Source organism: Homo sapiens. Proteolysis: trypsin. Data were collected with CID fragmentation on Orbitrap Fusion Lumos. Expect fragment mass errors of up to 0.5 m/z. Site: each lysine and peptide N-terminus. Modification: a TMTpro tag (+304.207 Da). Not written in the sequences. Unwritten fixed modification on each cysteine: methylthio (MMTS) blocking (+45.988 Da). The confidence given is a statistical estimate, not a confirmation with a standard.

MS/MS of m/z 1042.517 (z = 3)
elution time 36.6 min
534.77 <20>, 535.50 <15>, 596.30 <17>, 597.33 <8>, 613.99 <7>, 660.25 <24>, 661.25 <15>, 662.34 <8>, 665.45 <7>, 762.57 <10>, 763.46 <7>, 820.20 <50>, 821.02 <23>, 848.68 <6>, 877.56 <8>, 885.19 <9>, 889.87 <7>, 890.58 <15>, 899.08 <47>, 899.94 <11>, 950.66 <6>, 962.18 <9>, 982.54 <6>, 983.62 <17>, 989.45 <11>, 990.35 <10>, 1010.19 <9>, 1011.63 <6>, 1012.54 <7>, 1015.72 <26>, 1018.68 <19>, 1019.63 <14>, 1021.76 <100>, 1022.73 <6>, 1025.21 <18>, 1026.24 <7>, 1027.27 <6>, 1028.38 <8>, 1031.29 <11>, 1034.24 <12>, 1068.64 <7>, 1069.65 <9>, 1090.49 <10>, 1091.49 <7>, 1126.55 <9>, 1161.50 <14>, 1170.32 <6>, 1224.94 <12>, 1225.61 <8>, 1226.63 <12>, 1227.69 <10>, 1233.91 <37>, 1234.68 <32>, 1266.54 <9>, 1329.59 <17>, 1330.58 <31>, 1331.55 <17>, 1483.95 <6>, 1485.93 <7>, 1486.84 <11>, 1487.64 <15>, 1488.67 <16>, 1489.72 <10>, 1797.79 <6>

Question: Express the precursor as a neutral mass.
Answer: The m/z less the proton mass (1.00728), all multiplied by 3, is 3124.529 Da.

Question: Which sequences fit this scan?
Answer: KSEDGTPAEDGTPAATGGSQPPSM[Oxidation]GR (99%)

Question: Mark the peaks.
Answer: 820.20 = b10²⁺; 899.08 = b12²⁺; 1233.91 = b20²⁺; 1330.58 = b22²⁺; 660.25 = y6; 534.77 = b4²⁺; 1018.68 = b15²⁺; 1329.59 = y14; 1488.67 = y16 M+1; 1487.64 = y16; 1161.50 = y12; 1226.63 = b6; 989.45 = y10; 1090.49 = y11; 762.57 = b9²⁺; 1227.69 = b6 M+1; 1126.55 = b18²⁺; 1068.64 = b4; 613.99 = b6²⁺; 665.45 = y14²⁺; 1091.49 = y11 M+1; 848.68 = b11²⁺; 950.66 = y20²⁺

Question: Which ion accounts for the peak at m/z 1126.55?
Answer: At m/z 1126.55: b18²⁺, corresponding to the first 18 residues (KSEDGTPAEDGTPAATGG), charge 2+.

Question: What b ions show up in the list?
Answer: b4, b6, b9, b10, b11, b12, b15, b18, b20 and b22.

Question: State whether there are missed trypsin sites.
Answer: Cleavage was missed after K1, for a total of 1.